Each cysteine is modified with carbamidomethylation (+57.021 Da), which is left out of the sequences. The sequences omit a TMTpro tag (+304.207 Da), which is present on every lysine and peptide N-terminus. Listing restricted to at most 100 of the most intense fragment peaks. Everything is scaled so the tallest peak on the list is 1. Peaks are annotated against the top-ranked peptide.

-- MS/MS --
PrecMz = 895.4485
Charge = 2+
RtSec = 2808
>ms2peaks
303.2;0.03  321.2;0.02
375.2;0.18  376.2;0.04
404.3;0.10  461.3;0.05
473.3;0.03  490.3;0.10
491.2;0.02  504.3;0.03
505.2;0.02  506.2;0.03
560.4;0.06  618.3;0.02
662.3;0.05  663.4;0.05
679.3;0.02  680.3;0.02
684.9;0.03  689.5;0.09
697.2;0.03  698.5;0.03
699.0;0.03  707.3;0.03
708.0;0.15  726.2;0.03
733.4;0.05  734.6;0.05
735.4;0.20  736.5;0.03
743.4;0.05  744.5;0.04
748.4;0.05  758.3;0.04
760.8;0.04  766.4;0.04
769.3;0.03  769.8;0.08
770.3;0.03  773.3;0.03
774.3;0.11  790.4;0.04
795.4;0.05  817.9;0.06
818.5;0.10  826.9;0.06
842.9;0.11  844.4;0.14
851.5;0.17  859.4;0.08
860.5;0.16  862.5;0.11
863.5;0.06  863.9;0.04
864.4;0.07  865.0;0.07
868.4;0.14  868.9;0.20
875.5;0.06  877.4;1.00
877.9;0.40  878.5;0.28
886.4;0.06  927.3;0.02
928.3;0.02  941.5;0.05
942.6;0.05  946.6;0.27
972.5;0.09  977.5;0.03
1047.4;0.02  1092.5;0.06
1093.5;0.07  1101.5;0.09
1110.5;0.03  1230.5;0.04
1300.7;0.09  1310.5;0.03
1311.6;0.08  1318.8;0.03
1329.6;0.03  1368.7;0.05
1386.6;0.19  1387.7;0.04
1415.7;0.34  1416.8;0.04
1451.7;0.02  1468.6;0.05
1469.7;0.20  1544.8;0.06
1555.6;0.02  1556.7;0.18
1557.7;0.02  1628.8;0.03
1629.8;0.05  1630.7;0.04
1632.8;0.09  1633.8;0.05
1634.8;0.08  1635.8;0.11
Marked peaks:
1415.7	b11+
946.6	b7+
1386.6	y13+
375.2	y3+
844.4	y7+
818.5	b5+
490.3	y4+
404.3	b1+
689.5	b4+
1300.7	b10+
1101.5	y10+
972.5	y9+
1311.6	y12-H2O+
1544.8	b12+
560.4	b3+
875.5	b6+
1368.7	y13-H2O+
461.3	b2+
1416.8	b11+ isotope
1387.7	y13+ isotope
376.2	y3+ isotope
1230.5	y11+
1329.6	y12+
473.3	y4-NH3+
491.2	y4+ isotope
Best candidate: VGVEEGAPQEDEAR
ID confidence: near certain
Modifications: only the fixed ones
Molecular formula: C68[13C]7H121N19[15N]2O29
Calculated monoisotopic mass: 1788.8815 Da
Intensity explained: 28%
Cleavages seen: 10 of 13
Protein match: Transcriptional regulator, TetR family (KY5_3852, A0A291QAP1)
Location: 115-128
Species: Streptomyces formicae
Precursor neutral mass: 1788.882 Da
Residues the ladder does not order: P8-E10, A13-R14

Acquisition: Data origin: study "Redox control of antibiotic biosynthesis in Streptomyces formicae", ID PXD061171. Organism of origin: Streptomyces formicae. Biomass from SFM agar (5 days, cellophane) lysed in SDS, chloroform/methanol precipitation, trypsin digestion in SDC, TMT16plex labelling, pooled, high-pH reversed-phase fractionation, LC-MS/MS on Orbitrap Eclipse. Digested with trypsin. Instrument and fragmentation method: Orbitrap Eclipse, CID. Fragment tolerance: 0.5 m/z.